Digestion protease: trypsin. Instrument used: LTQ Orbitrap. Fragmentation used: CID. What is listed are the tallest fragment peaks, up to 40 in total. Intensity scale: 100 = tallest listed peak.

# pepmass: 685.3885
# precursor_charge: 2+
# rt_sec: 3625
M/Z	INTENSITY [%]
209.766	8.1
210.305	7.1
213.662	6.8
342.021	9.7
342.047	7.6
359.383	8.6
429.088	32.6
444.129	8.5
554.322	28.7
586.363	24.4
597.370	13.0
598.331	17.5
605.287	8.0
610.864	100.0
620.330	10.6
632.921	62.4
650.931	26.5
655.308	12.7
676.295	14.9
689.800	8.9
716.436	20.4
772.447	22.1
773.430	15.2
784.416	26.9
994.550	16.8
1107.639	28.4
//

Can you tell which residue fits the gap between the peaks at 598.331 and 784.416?
Here the gap is 186.085, a match for tryptophan (W) with its residue mass of 186.079.

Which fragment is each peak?
554.322 → b9^2
586.363 → y5
598.331 → b5
610.864 → b10^2
772.447 → y6
784.416 → b6
994.550 → b8
1107.639 → b9

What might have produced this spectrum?
FHSIIWPILLM - 0.99

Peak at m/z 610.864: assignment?
For m/z 610.864, the assignment is b10^2: the first 10 residues (FHSIIWPILL), charge 2+.